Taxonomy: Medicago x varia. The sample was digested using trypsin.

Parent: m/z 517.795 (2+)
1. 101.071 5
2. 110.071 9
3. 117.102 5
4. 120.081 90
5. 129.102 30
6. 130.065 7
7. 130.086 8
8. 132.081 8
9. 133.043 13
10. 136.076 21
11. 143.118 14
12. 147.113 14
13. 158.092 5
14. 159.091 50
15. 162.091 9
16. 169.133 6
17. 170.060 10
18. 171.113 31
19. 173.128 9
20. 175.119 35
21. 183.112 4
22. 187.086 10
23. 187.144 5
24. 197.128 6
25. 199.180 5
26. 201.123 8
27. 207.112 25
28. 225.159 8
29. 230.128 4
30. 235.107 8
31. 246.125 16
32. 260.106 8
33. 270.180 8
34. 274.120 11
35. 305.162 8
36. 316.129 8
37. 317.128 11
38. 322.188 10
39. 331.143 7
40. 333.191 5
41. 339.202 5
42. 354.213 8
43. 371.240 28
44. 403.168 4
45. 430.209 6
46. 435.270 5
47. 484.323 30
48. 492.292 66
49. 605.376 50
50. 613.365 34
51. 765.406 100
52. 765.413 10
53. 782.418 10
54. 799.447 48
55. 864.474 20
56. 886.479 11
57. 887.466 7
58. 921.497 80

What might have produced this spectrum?
IGVC(cam)IGIFR - 99%

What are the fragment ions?
175.119,y1
322.188,y2
435.270,y3
492.292,y4
605.376,y5
765.406,y6
864.474,y7
921.497,y8
171.113,b2
270.180,b3
430.209,b4
158.092,y1-NH3
305.162,y2-NH3
143.118,a2
246.125,C(cam)I-CO internal
260.106,VC(cam) internal
274.120,C(cam)I internal
317.128,GVC(cam) internal
331.143,C(cam)IG internal
120.081,imm. F
133.043,imm. C(cam)

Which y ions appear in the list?
y1, y2, y3, y4, y5, y6, y7 and y8.

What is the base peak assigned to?
Ion: y6. m/z: 765.406. Corresponds to the last 6 residues (CIGIFR), charge 1+.

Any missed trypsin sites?
Missed cleavages: none.